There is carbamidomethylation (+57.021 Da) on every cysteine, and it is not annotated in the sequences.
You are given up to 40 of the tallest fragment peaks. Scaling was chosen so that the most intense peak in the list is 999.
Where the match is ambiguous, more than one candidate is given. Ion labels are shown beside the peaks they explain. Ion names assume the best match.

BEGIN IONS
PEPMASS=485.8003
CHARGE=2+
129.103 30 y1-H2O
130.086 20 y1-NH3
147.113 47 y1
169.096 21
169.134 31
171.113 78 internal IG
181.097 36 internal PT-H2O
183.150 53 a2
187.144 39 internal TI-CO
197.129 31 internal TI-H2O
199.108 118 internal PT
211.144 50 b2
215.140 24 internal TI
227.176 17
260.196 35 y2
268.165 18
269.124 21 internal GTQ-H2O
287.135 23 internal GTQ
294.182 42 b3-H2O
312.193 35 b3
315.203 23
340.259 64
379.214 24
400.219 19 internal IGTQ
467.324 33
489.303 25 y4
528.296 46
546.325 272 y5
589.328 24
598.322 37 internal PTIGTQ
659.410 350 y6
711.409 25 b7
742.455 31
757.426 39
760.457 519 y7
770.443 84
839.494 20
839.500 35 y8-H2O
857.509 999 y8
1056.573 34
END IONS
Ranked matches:
#1 IPTIGTQLK	0.99
Monoisotopic mass: 969.5859 Da; Share of listed intensity explained: 85%; Cleavages seen: 7 of 8; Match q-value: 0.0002

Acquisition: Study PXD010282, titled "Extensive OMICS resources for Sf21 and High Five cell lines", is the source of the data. Organisms in this study: Spodoptera frugiperda and Trichoplusia ni. The sample: strain: High Five; material: cells; extract: tryptic peptides, high pH reversed-phase prefractionated; method: MaxQuant Andromeda peak list, HCD FTMS. Digestion was done with trypsin. Charge deconvolution was applied to those fragments whose charge was readable.